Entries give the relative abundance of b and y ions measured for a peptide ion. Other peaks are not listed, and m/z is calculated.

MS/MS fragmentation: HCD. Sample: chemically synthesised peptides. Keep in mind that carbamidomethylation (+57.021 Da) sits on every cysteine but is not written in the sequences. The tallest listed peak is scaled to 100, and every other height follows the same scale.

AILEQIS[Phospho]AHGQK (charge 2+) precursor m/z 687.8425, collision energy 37
147.113 (40) [y(1)]; 185.128 (100) [b(2)]; 275.171 (8) [y(2)]; 298.213 (24) [b(3)]; 332.193 (36) [y(3)];
469.252 (47) [y(4)]; 540.289 (11) [y(5)]; 707.287 (12) [y(6)]

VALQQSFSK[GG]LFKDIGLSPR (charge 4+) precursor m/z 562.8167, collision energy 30
171.113 (77) [b(2)]; 272.172 (12) [y(2)]; 284.197 (11) [b(3)]; 359.204 (28) [y(3)]; 412.255 (10) [b(4)];
443.261 (20) [y(8)(2+)]; 472.288 (18) [y(4)]; 492.284 (9) [y(12)(3+)]; 516.795 (14) [y(9)(2+)]; 529.309 (71) [y(5)];
573.338 (26) [y(10)(2+)]; 627.346 (8) [b(6)]; 642.393 (16) [y(6)]; 655.690 (24) [y(16)(3+)]; 682.372 (17) [b(11)(2+)];
693.385 (28) [y(17)(3+)]; 694.406 (19) [y(11)(2+)]; 717.064 (22) [y(18)(3+)]; 737.922 (60) [y(12)(2+)]; 757.420 (29) [y(7)];
803.933 (8) [b(13)(2+)]; 811.457 (43) [y(13)(2+)]; 854.973 (67) [y(14)(2+)]; 885.515 (11) [y(8)]; 919.002 (100) [y(15)(2+)];
983.031 (23) [y(16)(2+)]; 1032.584 (9) [y(9)]

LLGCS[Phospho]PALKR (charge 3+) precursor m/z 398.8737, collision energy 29
175.119 (21) [y(1)]; 227.175 (11) [b(2)]; 292.698 (56) [y(5)(2+)]; 303.214 (12) [y(2)]; 416.298 (26) [y(3)];
484.723 (31) [y(8)(2+)]; 487.335 (15) [y(4)]; 541.265 (16) [y(9)(2+)]; 584.388 (100) [y(5)]; 751.386 (4) [y(6)]

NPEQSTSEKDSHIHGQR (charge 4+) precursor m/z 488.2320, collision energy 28
175.119 (8) [y(1)]; 212.103 (19) [b(2)]; 249.133 (69) [y(4)(2+)]; 305.675 (35) [y(5)(2+)]; 341.146 (12) [b(3)];
359.856 (12) [y(9)(3+)]; 360.199 (58) [y(3)]; 374.204 (8) [y(6)(2+)]; 402.871 (8) [y(10)(3+)]; 417.720 (92) [y(7)(2+)];
431.881 (35) [y(11)(3+)]; 465.564 (58) [y(12)(3+)]; 494.575 (85) [y(13)(3+)]; 497.258 (100) [y(4)]; 537.261 (65) [y(14)(3+)];
539.281 (42) [y(9)(2+)]; 556.236 (8) [b(5)]; 580.275 (62) [y(15)(3+)]; 603.802 (19) [y(10)(2+)]; 610.342 (15) [y(5)];
612.626 (88) [y(16)(3+)]; 647.318 (46) [y(11)(2+)]; 670.789 (8) [b(12)(2+)]; 697.842 (15) [y(12)(2+)]; 741.358 (42) [y(13)(2+)];
805.388 (12) [y(14)(2+)]; 869.909 (8) [y(15)(2+)]

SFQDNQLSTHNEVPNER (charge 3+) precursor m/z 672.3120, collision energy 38
175.119 (20) [y(1)]; 235.108 (15) [b(2)]; 258.132 (3) [y(4)(2+)]; 304.162 (3) [y(2)]; 418.204 (5) [y(3)];
497.739 (18) [y(8)(2+)]; 515.257 (100) [y(4)]; 548.263 (5) [y(9)(2+)]; 591.779 (10) [y(10)(2+)]; 614.326 (33) [y(5)];
648.321 (7) [y(11)(2+)]; 743.368 (22) [y(6)]; 769.371 (5) [y(13)(2+)]; 826.885 (3) [y(14)(2+)]; 857.411 (48) [y(7)];
994.470 (23) [y(8)]; 1095.518 (17) [y(9)]; 1182.550 (28) [y(10)]; 1295.634 (10) [y(11)]

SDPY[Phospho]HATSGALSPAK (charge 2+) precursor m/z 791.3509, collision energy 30
147.113 (5) [y(1)]; 218.150 (2) [y(2)]; 300.119 (1) [b(3)]; 315.203 (21) [y(3)]; 402.235 (9) [y(4)];
515.319 (2) [y(5)]; 520.280 (4) [y(11)(2+)]; 543.149 (2) [b(4)]; 643.377 (2) [y(7)]; 680.208 (3) [b(5)];
690.321 (100) [y(13)(2+)]; 730.409 (5) [y(8)]; 747.835 (2) [y(14)(2+)]; 751.245 (3) [b(6)]; 831.457 (11) [y(9)];
902.494 (11) [y(10)]; 1039.553 (13) [y(11)]; 1067.383 (2) [b(10)]; 1180.467 (5) [b(11)]; 1267.499 (2) [b(12)];
1282.583 (2) [y(12)]; 1379.635 (1) [y(13)]

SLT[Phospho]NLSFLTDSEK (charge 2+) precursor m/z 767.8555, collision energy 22
147.113 (6) [y(1)]; 201.123 (15) [b(2)]; 363.187 (9) [y(3)]; 382.137 (8) [b(3)]; 478.214 (13) [y(4)];
496.180 (9) [b(4)]; 579.262 (28) [y(5)]; 609.264 (32) [b(5)]; 692.346 (32) [y(6)]; 839.415 (28) [y(7)];
926.447 (100) [y(8)]; 1039.531 (19) [y(9)]; 1153.573 (16) [y(10)]; 1334.588 (10) [y(11)]

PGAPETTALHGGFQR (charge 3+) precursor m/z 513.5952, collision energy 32
155.081 (55) [b(2)]; 175.119 (8) [y(1)]; 226.119 (45) [b(3)]; 323.171 (2) [b(4)]; 351.178 (27) [y(6)(2+)];
407.720 (4) [y(7)(2+)]; 443.238 (3) [y(8)(2+)]; 450.246 (1) [y(3)]; 452.214 (4) [b(5)]; 488.248 (3) [b(10)(2+)];
493.762 (6) [y(9)(2+)]; 507.267 (8) [y(4)]; 516.759 (1) [b(11)(2+)]; 544.286 (20) [y(10)(2+)]; 553.262 (2) [b(6)];
564.289 (53) [y(5)]; 608.807 (11) [y(11)(2+)]; 654.309 (2) [b(7)]; 657.333 (100) [y(12)(2+)]; 692.852 (14) [y(13)(2+)];
701.348 (43) [y(6)]; 721.363 (25) [y(14)(2+)]; 725.346 (5) [b(8)]; 814.432 (17) [y(7)]; 838.430 (3) [b(9)];
885.469 (10) [y(8)]; 986.517 (9) [y(9)]; 1087.564 (10) [y(10)]; 1216.607 (3) [y(11)]

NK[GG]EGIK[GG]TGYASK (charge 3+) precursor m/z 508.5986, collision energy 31
147.113 (11) [y(1)]; 234.145 (17) [y(2)]; 234.626 (1) [y(4)(2+)]; 305.182 (15) [y(3)]; 313.661 (4) [y(6)(2+)];
357.188 (24) [b(2)]; 434.730 (47) [y(7)(2+)]; 449.741 (6) [b(6)(2+)]; 468.245 (13) [y(4)]; 486.231 (13) [b(3)];
491.272 (10) [y(8)(2+)]; 500.265 (4) [b(7)(2+)]; 519.783 (9) [y(9)(2+)]; 525.267 (51) [y(5)]; 584.304 (13) [y(10)(2+)];
610.307 (2) [b(9)(2+)]; 626.314 (100) [y(6)]; 656.336 (27) [b(5)]; 705.373 (36) [y(11)(2+)]; 868.452 (14) [y(7)];
898.474 (1) [b(6)]; 981.536 (1) [y(8)]; 1038.558 (3) [y(9)]; 1167.600 (2) [y(10)]

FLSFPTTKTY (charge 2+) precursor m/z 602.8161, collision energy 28
182.081 (7) [y(1)]; 261.160 (49) [b(2)]; 283.129 (7) [y(2)]; 348.192 (26) [b(3)]; 355.690 (17) [y(6)(2+)];
411.224 (7) [y(3)]; 429.224 (4) [y(7)(2+)]; 495.260 (2) [b(4)]; 512.271 (7) [y(4)]; 613.319 (5) [y(5)];
693.361 (2) [b(6)]; 710.372 (100) [y(6)]; 857.440 (20) [y(7)]; 922.503 (2) [b(8)]; 944.472 (74) [y(8)];
1023.551 (6) [b(9)]; 1057.556 (6) [y(9)]